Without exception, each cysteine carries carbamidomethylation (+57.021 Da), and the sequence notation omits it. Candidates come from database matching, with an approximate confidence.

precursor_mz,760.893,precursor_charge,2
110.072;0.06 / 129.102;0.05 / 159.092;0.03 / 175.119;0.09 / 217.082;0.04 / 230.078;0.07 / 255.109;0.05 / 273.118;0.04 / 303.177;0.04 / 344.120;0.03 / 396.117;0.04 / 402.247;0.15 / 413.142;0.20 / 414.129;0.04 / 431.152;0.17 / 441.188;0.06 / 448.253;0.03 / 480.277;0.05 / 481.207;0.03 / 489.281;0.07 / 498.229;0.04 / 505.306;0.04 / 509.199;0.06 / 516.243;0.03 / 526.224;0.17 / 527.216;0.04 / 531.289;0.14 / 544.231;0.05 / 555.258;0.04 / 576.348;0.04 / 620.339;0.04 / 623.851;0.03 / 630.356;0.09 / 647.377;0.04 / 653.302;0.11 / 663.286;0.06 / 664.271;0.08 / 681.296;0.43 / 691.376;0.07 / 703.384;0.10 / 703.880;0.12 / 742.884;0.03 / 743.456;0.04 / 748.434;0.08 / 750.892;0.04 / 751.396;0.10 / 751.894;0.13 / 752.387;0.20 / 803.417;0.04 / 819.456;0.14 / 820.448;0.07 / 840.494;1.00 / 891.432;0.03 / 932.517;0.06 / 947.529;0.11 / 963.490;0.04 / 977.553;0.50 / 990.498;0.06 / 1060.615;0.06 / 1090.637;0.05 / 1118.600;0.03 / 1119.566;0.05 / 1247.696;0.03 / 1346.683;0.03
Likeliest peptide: DNNSIHPLVEVQR - high
Mods: none
Elemental formula: C64H105N21O22
Calculated monoisotopic mass: 1519.7743 Da
Protein's organism: Homo sapiens
Neutral mass: 1519.771 Da
Identified fragments:
* 175.119 = y1
* 303.177 = y2
* 402.247 = y3
* 531.289 = y4
* 630.356 = y5
* 840.494 = y7
* 977.553 = y8
* 489.281 = y8 2+
* 1090.637 = y9
* 703.384 = y12 2+
* 230.078 = b2
* 344.120 = b3
* 431.152 = b4
* 544.231 = b5
* 681.296 = b6
* 891.432 = b8
* 990.498 = b9
* 480.277 = y8-H2O 2+
* 413.142 = b4-H2O
* 414.129 = b4-NH3
* 526.224 = b5-H2O
* 663.286 = b6-H2O
* 664.271 = b6-NH3
* 516.243 = a5
* 653.302 = a6
* 751.894 = p-H2O 2+
* 752.387 = p-NH3 2+
* 110.072 = imm H
* 703.880 = y12 2+ M+1

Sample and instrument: Organism(s): Homo sapiens. Note that fragmentation was by HCD.